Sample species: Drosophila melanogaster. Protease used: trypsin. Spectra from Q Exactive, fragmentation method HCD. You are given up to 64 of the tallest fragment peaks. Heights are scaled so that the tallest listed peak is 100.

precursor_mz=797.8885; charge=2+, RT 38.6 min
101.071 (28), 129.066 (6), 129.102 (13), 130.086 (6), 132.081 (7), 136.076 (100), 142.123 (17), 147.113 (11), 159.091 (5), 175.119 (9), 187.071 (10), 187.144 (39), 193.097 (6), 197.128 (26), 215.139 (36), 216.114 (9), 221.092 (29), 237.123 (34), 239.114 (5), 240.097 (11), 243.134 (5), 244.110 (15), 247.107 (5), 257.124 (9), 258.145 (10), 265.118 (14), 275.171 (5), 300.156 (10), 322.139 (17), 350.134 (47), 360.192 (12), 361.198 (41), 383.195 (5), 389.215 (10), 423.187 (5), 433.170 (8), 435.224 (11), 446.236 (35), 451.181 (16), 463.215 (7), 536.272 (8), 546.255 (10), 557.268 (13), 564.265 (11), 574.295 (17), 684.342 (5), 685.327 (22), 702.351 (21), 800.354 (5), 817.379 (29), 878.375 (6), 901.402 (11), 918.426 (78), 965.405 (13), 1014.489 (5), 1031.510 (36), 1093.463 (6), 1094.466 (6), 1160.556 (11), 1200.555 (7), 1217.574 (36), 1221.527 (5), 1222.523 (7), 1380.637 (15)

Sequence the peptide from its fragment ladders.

The neutral mass calculated from the precursor m/z 797.8885 and charge 2+ is 1593.762 Da.

Here is the y series, read from the C-terminus and starting from water plus a proton (19.018):
y1 147.113: +128.095 = K
y2 275.171: +128.058 = Q
y3 389.215: +114.044 = N
y4 446.236: +57.021 = G
y5 574.295: +128.059 = Q
y6 702.351: +128.056 = Q
y7 817.379: +115.028 = D
y8 918.426: +101.047 = T
y9 1031.510: +113.084 = L/I
y10 1160.556: +129.046 = E
y11 1217.574: +57.018 = G
y12 1380.637: +163.063 = Y
Step from the final y ion to the whole peptide (MH+): 214.13 = a gap consistent with L/I + T

b-ion ladder, read starting at the N-terminus, from a single proton (1.007):
b2 215.139: +214.132 = a gap consistent with L/I + T
b4 435.224: +220.085 = a gap consistent with G + Y
b5 564.265: +129.041 = E

From these steps alone: (214.132 Da)YGELTDQQGNQK. L stands for leucine or isoleucine, which have the same mass.

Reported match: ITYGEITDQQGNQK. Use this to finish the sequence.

Gap 214.132 -> IT (214.132)
Peptide mass: 1593.763 Da (calculated).

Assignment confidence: 0.99
Annotated peaks:
101.071,immonium Q
129.102,y1-H2O
130.086,y1-NH3
136.076,immonium Y
147.113,y1
187.071,int GE
187.144,a2
193.097,int YG-CO
197.128,b2-H2O
215.139,b2
221.092,int YG
237.123,int TY-CO
243.134,int EI
247.107,int TY-H2O
257.124,int QQ
258.145,y2-NH3
265.118,int TY
275.171,y2
300.156,int GEI
322.139,int TYG
350.134,int YGE
360.192,b3-H2O
389.215,y3
435.224,b4
446.236,y4
451.181,int TYGE
463.215,int YGEI
536.272,a5
546.255,b5-H2O
557.268,y5-NH3
564.265,b5
574.295,y5
685.327,y6-NH3
702.351,y6
800.354,y7-NH3
817.379,y7
901.402,y8-NH3
918.426,y8
1014.489,y9-NH3
1031.510,y9
1160.556,y10
1200.555,y11-NH3
1217.574,y11
1380.637,y12